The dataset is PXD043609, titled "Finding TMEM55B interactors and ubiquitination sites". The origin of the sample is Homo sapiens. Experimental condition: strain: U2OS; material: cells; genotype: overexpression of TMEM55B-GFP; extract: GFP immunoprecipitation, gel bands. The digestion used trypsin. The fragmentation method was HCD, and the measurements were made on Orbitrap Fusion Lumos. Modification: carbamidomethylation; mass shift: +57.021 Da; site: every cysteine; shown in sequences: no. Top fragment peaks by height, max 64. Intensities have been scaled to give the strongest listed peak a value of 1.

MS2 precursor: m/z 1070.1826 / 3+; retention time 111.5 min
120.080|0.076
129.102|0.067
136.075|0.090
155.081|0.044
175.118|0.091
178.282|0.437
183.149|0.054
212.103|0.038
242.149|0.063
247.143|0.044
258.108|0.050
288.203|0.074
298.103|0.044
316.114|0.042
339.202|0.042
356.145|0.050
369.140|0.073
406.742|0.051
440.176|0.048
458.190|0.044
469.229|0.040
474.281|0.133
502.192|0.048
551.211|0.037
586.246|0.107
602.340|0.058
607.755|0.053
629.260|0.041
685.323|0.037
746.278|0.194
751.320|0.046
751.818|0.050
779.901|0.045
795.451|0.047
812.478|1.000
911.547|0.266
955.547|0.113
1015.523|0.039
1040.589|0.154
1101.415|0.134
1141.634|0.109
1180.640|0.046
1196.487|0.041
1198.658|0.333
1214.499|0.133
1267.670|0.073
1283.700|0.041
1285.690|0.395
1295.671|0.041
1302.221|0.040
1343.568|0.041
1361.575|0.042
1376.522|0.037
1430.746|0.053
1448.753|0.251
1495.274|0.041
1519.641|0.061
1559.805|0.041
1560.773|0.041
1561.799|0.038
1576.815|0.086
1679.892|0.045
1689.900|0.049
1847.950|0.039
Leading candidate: EGEAAGACPEEIFSALQYSGTEVPLQWLR, 0.99
Elemental formula: C142H214N36O47S | Intensity explained: 76% | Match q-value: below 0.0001 | Protein: E3 ubiquitin-protein ligase RNF31 (RNF31, Q96EP0) | Species: Homo sapiens | Residues the ladder does not order: E1-E3, G6-A7, P9-E11, S14-A15, P24-L25
Annotation:
175.118  y1
288.203  y2
474.281  y3
602.340  y4
812.478  y6
406.742  y6++
911.547  y7
1040.589  y8
1141.634  y9
1198.658  y10
1285.690  y11
1448.753  y12
1576.815  y13
1689.900  y14
1847.950  y16
316.114  b3
458.190  b5
586.246  b7
746.278  b8
1101.415  b11
1214.499  b12
1361.575  b13
1519.641  b15
795.451  y6-NH3
1180.640  y10-H2O
1267.670  y11-H2O
1430.746  y12-H2O
779.901  y13-H2O++
298.103  b3-H2O
369.140  b4-H2O
440.176  b5-H2O
1196.487  b12-H2O
1343.568  b13-H2O
242.149  LQ internal
258.108  GEA internal
339.202  PLQ internal
356.145  PEE internal
469.229  PEEI internal
120.080  immonium F
136.075  immonium Y